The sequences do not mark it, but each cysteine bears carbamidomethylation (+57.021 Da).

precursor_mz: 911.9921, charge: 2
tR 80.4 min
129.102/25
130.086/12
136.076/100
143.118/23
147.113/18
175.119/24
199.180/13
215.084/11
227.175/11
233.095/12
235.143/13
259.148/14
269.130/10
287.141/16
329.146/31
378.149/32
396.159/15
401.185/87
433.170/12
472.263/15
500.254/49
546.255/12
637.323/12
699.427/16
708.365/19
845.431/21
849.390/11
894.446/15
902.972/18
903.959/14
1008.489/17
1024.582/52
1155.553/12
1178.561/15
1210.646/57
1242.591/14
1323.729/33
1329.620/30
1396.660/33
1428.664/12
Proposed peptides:
1. [Delta:H(2)C(2)]-IM[Oxidation]NVIGEPIDERGPIK (prob. 0.40)
Fragment annotation:
129.102/25 <y1-H2O>
130.086/12 <y1-NH3>
136.076/100 <?>
143.118/23 <?>
147.113/18 <y1>
175.119/24 <?>
199.180/13 <?>
215.084/11 <?>
227.175/11 <?>
233.095/12 <?>
235.143/13 <?>
259.148/14 <a2>
269.130/10 <b2-H2O>
287.141/16 <b2>
329.146/31 <?>
378.149/32 <?>
396.159/15 <?>
401.185/87 <b3>
433.170/12 <?>
472.263/15 <a4>
500.254/49 <b4>
546.255/12 <?>
637.323/12 <?>
699.427/16 <?>
708.365/19 <?>
845.431/21 <?>
849.390/11 <?>
894.446/15 <?>
902.972/18 <?>
903.959/14 <?>
1008.489/17 <?>
1024.582/52 <y9>
1155.553/12 <?>
1178.561/15 <?>
1210.646/57 <y11>
1242.591/14 <?>
1323.729/33 <y12>
1329.620/30 <?>
1396.660/33 <?>
1428.664/12 <?>

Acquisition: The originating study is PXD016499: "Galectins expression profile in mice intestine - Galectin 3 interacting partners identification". Species: Mus musculus. The sample: strain: C57BL/6; material: jejunum enterocytes. The enzyme used for digestion was trypsin. Dissociation method: HCD.